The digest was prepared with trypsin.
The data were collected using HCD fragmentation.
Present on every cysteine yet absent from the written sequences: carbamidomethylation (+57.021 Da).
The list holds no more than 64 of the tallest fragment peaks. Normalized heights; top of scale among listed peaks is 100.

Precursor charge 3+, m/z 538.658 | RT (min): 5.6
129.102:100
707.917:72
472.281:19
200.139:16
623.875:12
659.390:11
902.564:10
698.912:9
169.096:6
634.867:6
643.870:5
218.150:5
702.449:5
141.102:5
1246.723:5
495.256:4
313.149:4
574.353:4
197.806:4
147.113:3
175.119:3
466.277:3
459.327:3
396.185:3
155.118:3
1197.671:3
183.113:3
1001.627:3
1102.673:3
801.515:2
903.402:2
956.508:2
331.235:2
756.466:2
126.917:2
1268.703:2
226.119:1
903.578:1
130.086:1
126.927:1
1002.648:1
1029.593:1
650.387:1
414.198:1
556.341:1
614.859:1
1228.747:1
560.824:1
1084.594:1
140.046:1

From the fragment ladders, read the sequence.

The neutral mass is 1612.952 Da for the 3+ precursor at m/z 538.658.

The y ladder begins at 19.018 (water plus a proton) and is read from the C-terminus:
y1 147.113: +128.095 = K
y2 218.150: +71.037 = A
y3 331.235: +113.085 = L/I
y4 459.327: +128.092 = K
y5 574.353: +115.026 = D
y6 702.449: +128.096 = K
y7 801.515: +99.066 = V
y8 902.564: +101.049 = T
y9 1001.627: +99.063 = V
y10 1102.673: +101.046 = T
y12 1246.723: +144.050 = a gap that fits G + S (order open)
Last y -> MH+ (whole peptide): 367.24 = a stretch of undetermined residues

What the steps support is (367.24 Da)(144.050 Da)TVTVKDKLAK; they leave the rest open. L stands for leucine or isoleucine, which have the same mass.

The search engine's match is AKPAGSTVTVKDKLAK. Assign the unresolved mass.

AKPA weighs 367.222, for the gap of 367.24.
GS weighs 144.053, for the gap of 144.050.
The peptide's calculated mass is 1612.951 Da.

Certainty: 99%
Peak assignments:
  147.113 y1
  218.150 y2
  331.235 y3
  459.327 y4
  574.353 y5
  702.449 y6
  801.515 y7
  902.564 y8
  1001.627 y9
  1102.673 y10
  1246.723 y12
  623.875 y12++
  659.390 y13++
  707.917 y14++
  472.281 y14+++
  200.139 b2
  698.912 b14++
  129.102 y1-H2O
  130.086 y1-NH3
  556.341 y5-H2O
  614.859 y12-H2O++
  650.387 y13-H2O++
  183.113 b2-NH3
  495.256 b6-NH3
  141.102 int. PA-CO
  169.096 int. PA
  226.119 int. PAG
  313.149 int. PAGS
  414.198 int. PAGST